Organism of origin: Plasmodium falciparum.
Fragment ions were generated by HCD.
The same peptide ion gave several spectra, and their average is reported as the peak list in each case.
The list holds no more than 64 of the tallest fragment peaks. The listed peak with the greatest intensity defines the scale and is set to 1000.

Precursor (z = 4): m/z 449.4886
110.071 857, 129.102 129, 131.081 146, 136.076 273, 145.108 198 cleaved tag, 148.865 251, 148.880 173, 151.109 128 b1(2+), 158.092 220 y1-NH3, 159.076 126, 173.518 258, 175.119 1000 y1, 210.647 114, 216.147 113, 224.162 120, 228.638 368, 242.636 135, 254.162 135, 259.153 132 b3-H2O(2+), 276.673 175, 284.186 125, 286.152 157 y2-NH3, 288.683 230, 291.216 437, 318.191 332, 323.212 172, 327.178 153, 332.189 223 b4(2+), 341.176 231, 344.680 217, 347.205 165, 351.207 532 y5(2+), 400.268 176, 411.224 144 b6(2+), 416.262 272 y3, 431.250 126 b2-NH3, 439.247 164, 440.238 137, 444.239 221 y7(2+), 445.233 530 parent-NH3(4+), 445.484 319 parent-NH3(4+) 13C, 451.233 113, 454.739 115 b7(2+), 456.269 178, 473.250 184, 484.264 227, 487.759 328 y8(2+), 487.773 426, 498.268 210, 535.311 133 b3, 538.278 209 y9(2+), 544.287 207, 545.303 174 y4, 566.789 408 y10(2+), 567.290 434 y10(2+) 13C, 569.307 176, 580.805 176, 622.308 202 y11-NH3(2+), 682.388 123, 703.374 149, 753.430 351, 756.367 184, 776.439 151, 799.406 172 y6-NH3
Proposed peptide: (itraq4)-RFSQGTSADREIQR
How sure: confident
Modifications: an iTRAQ 4-plex tag on the N-terminus
Molecular formula: C71[13C]3H123N26[15N]O25
Monoisotopic mass: 1793.9254 Da
Share of listed intensity explained: 42%
Cleavages seen: 10 of 13
Residues the ladder does not order: F2-S3, A8-D9, I12-Q13